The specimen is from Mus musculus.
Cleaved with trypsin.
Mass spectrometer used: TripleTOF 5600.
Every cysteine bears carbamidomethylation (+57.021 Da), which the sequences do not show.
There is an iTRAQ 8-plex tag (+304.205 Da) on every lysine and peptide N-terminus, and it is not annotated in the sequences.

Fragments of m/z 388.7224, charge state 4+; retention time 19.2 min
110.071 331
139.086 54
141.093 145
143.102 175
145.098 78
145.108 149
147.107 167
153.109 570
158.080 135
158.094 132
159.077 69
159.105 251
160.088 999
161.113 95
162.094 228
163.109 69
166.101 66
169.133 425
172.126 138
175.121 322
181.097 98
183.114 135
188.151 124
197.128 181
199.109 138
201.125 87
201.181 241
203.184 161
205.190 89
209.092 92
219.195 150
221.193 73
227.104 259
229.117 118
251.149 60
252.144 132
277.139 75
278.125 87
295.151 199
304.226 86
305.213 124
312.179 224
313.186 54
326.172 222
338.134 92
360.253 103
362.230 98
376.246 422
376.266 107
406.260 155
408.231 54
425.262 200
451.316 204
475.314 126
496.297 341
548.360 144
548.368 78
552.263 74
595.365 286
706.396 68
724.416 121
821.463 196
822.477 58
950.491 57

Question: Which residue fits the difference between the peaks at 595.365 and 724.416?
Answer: The spacing of 129.051 matches glutamate (E), whose residue mass is 129.043.

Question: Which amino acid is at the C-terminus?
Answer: Arginine, written R.

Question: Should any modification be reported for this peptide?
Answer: No reportable modification.

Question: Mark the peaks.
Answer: y1 = 175.121, y2 = 312.179, y3 = 425.262, y4 = 496.297, y4^3+ = 166.101, y5 = 595.365, y6 = 724.416, y7 = 821.463, y8 = 950.491, b1 = 406.260, y1-NH3 = 158.094, y2-NH3 = 295.151, y3-NH3 = 408.231, y6-H2O = 706.396, a2 = 475.314, int PVE = 326.172, int PVEPE = 552.263, imm(H) = 110.071, tag ion = 305.213

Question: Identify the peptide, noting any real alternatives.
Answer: TPVEPEVAIHR 99%

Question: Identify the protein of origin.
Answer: Small ribosomal subunit protein uS10 (Rps20, P60867), residues 9 to 19.

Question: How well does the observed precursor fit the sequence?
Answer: The m/z should be 388.7254 in theory, so the error is -7.6 ppm.

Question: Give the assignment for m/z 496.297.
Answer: m/z 496.297 is identified as y4, representing the last 4 residues (AIHR), charge 1+.